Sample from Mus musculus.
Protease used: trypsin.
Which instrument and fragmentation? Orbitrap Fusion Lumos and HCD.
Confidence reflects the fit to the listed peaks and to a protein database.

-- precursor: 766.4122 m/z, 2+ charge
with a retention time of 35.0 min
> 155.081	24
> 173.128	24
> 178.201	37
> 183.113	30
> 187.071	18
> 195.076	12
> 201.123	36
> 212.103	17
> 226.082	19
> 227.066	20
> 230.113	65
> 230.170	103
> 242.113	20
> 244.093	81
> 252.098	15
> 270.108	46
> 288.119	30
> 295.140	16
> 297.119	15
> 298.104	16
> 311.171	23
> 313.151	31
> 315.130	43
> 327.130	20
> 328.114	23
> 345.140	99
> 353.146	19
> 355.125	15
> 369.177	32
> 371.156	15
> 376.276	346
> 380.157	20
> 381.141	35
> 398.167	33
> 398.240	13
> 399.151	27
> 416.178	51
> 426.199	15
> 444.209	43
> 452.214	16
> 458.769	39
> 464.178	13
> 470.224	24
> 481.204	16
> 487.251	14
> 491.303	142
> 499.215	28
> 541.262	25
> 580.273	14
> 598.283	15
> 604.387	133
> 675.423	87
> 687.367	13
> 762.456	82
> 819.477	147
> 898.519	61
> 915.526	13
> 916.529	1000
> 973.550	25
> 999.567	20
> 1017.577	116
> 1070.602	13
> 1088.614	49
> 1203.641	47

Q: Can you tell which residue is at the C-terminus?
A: Lysine, written K.

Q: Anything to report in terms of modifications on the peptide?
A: Yes, the peptide bears a TMT 6/10/11-plex tag on K13.

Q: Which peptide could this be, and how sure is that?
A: VTQDATPGSALDK[+229.1629] - 0.99

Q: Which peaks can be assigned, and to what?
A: 916.529 [y7], 376.276 [y1], 819.477 [y6], 491.303 [y2], 604.387 [y3], 1017.577 [y8], 230.170 [whole tag], 345.140 [internal-TQD], 675.423 [y4], 762.456 [y5], 244.093 [internal-QD], 230.113 [internal-TQ], 898.519 [y7-H2O], 416.178 [internal-TQDA], 1088.614 [y9], 1203.641 [y10], 270.108 [internal-DAT-H2O], 444.209 [b4], 315.130 [internal-QDA], 458.769 [y7^2], 201.123 [b2], 313.151 [internal-PGSA], 183.113 [b2-H2O], 288.119 [internal-DAT], 541.262 [internal-PGSALD], 155.081 [internal-PG], 173.128 [a2], 311.171 [b3-H2O], 999.567 [y8-H2O], 327.130 [internal-TQD-H2O], 242.113 [internal-PGS], 187.071 [internal-DA], 212.103 [internal-TQ-H2O], 598.283 [b6-H2O], 426.199 [b4-H2O], 1070.602 [y9-H2O]